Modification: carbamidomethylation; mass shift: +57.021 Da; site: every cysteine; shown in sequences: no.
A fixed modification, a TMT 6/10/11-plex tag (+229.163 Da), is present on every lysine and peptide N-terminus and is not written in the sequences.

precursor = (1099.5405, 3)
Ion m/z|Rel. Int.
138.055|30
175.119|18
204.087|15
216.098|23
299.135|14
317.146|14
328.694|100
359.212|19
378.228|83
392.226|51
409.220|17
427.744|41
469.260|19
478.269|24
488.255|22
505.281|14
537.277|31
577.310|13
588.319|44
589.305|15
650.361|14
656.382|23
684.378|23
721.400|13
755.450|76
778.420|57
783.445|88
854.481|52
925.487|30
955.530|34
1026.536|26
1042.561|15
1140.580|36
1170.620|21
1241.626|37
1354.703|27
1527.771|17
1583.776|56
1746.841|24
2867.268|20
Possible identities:
1) EEM[+15.9949]IVATSQTSQYGGDLTNTFGAIQYAR (confidence 99%)
Error: +3.8 ppm; Share of listed intensity explained: 53%; Bond coverage: 15 of 27; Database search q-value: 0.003; Protein match: Integrin alpha-2 (ITGA2, P17301); Residues: 233-260; Observed mass: 3295.600 Da; Order not shown by the fragments: M3-Q12, G14-D16, Y26-A27
Peaks accounted for: 175.119 (y1 +R), 409.220 (y3 +YA), 537.277 (y4 +Q), 650.361 (y5 +I), 721.400 (y6 +A), 778.420 (y7 +G), 925.487 (y8 +F), 1026.536 (y9 +T), 1140.580 (y10 +N), 1241.626 (y11 +T), 1354.703 (y12 +L), 1583.776 (y15 +GGD), 1746.841 (y16 +Y), 359.212 (b1 +E), 488.255 (b2 +E), 684.378 (b4-CH4SO), 783.445 (b5-CH4SO), 854.481 (b6-CH4SO), 955.530 (b7-CH4SO), 1042.561 (b8-CH4SO), 1170.620 (b9-CH4SO), 299.135 (TSQ-H2O internal), 317.146 (TSQ internal)

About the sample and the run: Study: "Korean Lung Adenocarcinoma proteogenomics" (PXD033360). Sample source (organism): Homo sapiens. Sample details: material: lung tissue; clinical group: never-smoker lung adenocarcinoma without EGFR or ALK alteration; extract: tryptic peptides, high-pH reversed-phase fraction, global proteome; fraction: 7. The proteins were cleaved with trypsin. How were the spectra acquired? On Q Exactive, using HCD.